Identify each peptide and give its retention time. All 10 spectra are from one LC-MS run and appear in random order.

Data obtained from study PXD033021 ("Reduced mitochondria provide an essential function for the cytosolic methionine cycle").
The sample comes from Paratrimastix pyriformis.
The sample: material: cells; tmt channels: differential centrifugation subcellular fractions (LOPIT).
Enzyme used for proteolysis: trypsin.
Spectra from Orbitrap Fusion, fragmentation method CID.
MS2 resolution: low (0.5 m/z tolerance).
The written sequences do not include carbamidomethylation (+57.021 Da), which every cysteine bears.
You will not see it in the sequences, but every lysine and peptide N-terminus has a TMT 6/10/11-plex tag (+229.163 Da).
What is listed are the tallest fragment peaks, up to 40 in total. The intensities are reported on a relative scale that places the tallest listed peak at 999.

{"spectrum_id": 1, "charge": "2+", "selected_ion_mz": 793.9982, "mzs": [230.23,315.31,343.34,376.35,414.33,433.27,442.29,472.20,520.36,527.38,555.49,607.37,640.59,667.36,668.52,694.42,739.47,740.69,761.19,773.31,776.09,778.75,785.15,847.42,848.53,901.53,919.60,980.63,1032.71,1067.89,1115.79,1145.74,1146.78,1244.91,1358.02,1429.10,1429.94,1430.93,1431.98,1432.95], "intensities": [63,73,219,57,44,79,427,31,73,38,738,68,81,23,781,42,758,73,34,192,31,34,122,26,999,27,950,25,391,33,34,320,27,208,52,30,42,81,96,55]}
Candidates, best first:
1. LVLIAGPSSSGK | 99%
Peak annotations: a1 at 315.31; b1 at 343.34; y1 at 376.35; a2 at 414.33; y2 at 433.27; b2 at 442.29; y3 at 520.36; a3 at 527.38; b3 at 555.49; y4 at 607.37; a4 at 640.59; b4 at 668.52; y5 at 694.42; b5 at 739.47; b6-18 at 778.75; parent-18^2+ at 785.15; y7 at 848.53; y8-18 at 901.53; y8 at 919.60; b8 at 980.63; y9 at 1032.71; b9 at 1067.89; y10 at 1145.74; y10 isotope at 1146.78; y11 at 1244.91
RT (min): 107.4

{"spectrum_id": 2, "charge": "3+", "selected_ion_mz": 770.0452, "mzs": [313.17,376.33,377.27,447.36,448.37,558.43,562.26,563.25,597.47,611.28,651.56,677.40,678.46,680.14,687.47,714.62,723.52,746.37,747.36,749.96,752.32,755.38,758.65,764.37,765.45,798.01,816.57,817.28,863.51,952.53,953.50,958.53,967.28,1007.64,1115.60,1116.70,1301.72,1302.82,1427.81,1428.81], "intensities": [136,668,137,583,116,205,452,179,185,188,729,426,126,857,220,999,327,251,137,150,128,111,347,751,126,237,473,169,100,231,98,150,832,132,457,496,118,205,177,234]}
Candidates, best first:
1. FSFPDEYWGSVSDDAK | 99%
Peak annotations: y1 at 376.33; y2 at 447.36; y2 isotope at 448.37; b7^2+ at 558.43; y3 at 562.26; y3 isotope at 563.25; y9^2+ at 597.47; b3 at 611.28; b8^2+ at 651.56; y4 at 677.40; y4 isotope at 678.46; b9^2+ at 680.14; b10-18^2+ at 714.62; b10^2+ at 723.52; y5-18 at 746.37; b12^2+ at 816.57; y6 at 863.51; b6 at 952.53; b6 isotope at 953.50; b15^2+ at 967.28; y8 at 1007.64; b7 at 1115.60; b8 at 1301.72
RT (min): 137.2

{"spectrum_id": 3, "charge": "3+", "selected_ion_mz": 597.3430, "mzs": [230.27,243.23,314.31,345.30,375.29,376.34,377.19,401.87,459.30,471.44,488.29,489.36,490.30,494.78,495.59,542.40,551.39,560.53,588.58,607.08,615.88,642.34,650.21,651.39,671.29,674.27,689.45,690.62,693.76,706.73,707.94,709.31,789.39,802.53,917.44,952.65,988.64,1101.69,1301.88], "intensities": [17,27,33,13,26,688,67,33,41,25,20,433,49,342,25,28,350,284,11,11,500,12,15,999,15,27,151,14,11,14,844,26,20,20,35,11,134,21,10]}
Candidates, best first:
1. EAMLDQALEAIK | 99%
Peak annotations: y1 at 376.34; y1 isotope at 377.19; y5^2+ at 401.87; b6^2+ at 459.30; y2-18 at 471.44; y2 at 489.36; y2 isotope at 490.30; b7^2+ at 494.78; b8^2+ at 551.39; y3 at 560.53; b10^2+ at 651.39; b4 at 674.27; y4 at 689.45; y4 isotope at 690.62; b11^2+ at 707.94; b5 at 789.39; y5 at 802.53; b6 at 917.44; b7 at 988.64; b8 at 1101.69
RT (min): 136.8

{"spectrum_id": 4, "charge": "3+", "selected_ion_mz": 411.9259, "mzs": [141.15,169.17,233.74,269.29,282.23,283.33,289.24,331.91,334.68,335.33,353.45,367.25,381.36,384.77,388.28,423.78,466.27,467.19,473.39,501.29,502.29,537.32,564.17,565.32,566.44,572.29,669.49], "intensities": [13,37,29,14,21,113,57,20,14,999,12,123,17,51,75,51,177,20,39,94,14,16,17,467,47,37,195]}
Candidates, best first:
1. VHVPALVGGR | 99%
Peak annotations: b2^2+ at 233.74; b3^2+ at 283.33; y3 at 289.24; b4^2+ at 331.91; y7^2+ at 335.33; b5^2+ at 367.25; y8^2+ at 384.77; y4 at 388.28; b6^2+ at 423.78; b2 at 466.27; b2 isotope at 467.19; b7^2+ at 473.39; y5 at 501.29; y5 isotope at 502.29; b3 at 565.32; b3 isotope at 566.44; y6 at 572.29; y7 at 669.49
RT (min): 72.6

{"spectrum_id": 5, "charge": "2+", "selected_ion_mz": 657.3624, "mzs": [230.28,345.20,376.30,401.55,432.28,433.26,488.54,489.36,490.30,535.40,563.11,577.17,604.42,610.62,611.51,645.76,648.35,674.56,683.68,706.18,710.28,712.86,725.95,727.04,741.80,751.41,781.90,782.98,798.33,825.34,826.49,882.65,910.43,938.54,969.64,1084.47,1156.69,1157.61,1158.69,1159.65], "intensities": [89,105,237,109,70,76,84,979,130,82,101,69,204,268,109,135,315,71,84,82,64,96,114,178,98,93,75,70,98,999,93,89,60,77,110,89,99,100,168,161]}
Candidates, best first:
1. DSMFDIK | 99%
Peak annotations: b1 at 345.20; y1 at 376.30; b2 at 432.28; y2 at 489.36; y2 isotope at 490.30; a3 at 535.40; y3 at 604.42; parent-18^2+ at 648.35; b4 at 710.28; y4 at 751.41; b5 at 825.34; b5 isotope at 826.49; y5 at 882.65; a6 at 910.43; b6 at 938.54; y6 at 969.64
RT (min): 102.6

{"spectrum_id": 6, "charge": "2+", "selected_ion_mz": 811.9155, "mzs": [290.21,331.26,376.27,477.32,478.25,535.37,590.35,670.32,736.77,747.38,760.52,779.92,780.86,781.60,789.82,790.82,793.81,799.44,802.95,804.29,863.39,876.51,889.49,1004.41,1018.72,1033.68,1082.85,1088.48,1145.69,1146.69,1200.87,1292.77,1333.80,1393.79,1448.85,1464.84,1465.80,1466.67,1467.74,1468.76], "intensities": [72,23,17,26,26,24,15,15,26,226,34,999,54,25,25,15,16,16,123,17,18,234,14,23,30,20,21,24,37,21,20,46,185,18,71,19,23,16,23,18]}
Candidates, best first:
1. TFGPDGSITLDDR | 99%
Peak annotations: y2 at 290.21; b1 at 331.26; b3 at 535.37; b5 at 747.38; parent-18^2+ at 802.95; y8 at 876.51; b8 at 1004.41; y10 at 1088.48; y11 at 1145.69; y11 isotope at 1146.69; y12 at 1292.77; b11 at 1333.80; b12 at 1448.85
RT (min): 99.4

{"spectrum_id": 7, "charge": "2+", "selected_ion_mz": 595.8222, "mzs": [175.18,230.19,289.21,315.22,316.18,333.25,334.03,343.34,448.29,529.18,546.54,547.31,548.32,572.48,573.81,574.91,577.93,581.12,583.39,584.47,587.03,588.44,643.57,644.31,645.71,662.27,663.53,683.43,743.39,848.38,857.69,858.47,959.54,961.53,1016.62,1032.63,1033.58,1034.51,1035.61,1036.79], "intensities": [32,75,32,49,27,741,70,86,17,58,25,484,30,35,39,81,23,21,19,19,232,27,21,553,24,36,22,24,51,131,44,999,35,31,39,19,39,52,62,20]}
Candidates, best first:
1. LWDVDTGR | 99%
Peak annotations: y1 at 175.18; y3 at 333.25; b1 at 343.34; y4 at 448.29; y5 at 547.31; y5 isotope at 548.32; parent-18^2+ at 587.03; b3 at 644.31; y6 at 662.27; b4 at 743.39; y7 at 848.38; b5 at 858.47; b6 at 959.54; b7 at 1016.62
RT (min): 94.3

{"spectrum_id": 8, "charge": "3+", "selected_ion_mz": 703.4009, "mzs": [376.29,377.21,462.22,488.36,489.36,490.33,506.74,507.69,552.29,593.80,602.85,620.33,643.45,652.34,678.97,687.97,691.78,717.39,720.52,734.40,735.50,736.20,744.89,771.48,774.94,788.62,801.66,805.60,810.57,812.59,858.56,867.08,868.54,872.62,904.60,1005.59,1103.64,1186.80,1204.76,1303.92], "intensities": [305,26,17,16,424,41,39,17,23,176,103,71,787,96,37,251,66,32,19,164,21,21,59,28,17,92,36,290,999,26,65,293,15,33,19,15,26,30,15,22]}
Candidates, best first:
1. SLLDLTCATVANMLK | 99%
Peak annotations: y1 at 376.29; y1 isotope at 377.21; y2 at 489.36; y2 isotope at 490.33; b8^2+ at 552.29; b9-18^2+ at 593.80; b9^2+ at 602.85; y3 at 620.33; b10-18^2+ at 643.45; b10^2+ at 652.34; b11-18^2+ at 678.97; b11^2+ at 687.97; y4 at 734.40; y4 isotope at 735.50; b12^2+ at 744.89; b5 at 771.48; b13-18^2+ at 801.66; y5 at 805.60; b13^2+ at 810.57; b14^2+ at 867.08; b6 at 872.62; y6 at 904.60; y7 at 1005.59; b8 at 1103.64
RT (min): 167.7

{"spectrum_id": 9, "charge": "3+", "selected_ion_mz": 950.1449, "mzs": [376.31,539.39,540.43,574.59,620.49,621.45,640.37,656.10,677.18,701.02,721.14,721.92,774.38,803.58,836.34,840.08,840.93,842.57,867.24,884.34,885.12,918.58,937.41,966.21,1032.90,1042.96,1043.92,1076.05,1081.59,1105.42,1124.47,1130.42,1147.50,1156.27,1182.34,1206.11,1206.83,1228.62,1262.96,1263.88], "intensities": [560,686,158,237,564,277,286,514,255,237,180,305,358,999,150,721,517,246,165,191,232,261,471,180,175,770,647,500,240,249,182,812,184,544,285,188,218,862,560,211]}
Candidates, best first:
1. TISATAPIYYMYYYDYTYK | 99%
Peak annotations: y1 at 376.31; y2 at 539.39; y2 isotope at 540.43; b9^2+ at 574.59; y3 at 640.37; b10^2+ at 656.10; b6 at 774.38; y4 at 803.58; y10-18^2+ at 842.57; b13^2+ at 884.34; y5 at 918.58; b14^2+ at 966.21; y6 at 1081.59; b16^2+ at 1105.42; y15^2+ at 1124.47
RT (min): 151.1

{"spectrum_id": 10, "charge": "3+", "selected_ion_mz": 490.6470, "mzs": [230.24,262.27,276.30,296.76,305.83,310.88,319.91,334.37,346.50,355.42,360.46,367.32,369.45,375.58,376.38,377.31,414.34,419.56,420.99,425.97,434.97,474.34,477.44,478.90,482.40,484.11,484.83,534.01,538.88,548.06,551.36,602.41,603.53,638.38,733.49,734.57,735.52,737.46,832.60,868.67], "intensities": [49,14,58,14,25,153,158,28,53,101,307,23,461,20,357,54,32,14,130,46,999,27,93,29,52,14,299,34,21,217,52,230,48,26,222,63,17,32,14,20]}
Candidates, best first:
1. IAHSVMLLK | 99%
Peak annotations: b3^2+ at 276.30; b4-18^2+ at 310.88; b4^2+ at 319.91; b5-18^2+ at 360.46; y4^2+ at 367.32; b5^2+ at 369.45; y1 at 376.38; y1 isotope at 377.31; b2 at 414.34; b6^2+ at 434.97; b7-18^2+ at 482.40; parent-18^3+ at 484.83; b8-18^2+ at 538.88; b8^2+ at 548.06; b3 at 551.36; y3 at 602.41; y3 isotope at 603.53; b4 at 638.38; y4 at 733.49; y4 isotope at 734.57; b5 at 737.46; y5 at 832.60
RT (min): 91.1